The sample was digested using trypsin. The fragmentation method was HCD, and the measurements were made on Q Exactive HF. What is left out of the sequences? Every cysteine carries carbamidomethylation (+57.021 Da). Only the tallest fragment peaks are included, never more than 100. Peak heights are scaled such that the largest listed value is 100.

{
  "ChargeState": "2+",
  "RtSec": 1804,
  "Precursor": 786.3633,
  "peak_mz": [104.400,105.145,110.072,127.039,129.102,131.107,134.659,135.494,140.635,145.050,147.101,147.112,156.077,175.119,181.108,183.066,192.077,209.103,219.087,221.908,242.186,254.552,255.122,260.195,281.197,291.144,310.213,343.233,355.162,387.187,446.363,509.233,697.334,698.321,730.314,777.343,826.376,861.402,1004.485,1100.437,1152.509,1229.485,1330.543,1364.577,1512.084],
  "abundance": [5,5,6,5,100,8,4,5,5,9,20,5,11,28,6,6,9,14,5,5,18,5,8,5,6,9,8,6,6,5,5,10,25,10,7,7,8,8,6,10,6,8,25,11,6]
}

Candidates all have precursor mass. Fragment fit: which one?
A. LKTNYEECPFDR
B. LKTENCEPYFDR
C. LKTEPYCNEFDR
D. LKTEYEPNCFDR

LKTENCEPYFDR, option B. Matched ions (b and y): 5 for A, 8 for B, 6 for C and 6 for D.

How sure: 0.99
Peak labels:
mz,ion
175.119,y1+ +R
697.334,y5+
826.376,y6+ +E
1100.437,y8+ +NC
1229.485,y9+ +E
1330.543,y10+ +T
242.186,b2+ +LK
343.233,b3+ +T
777.343,precursor-H2O++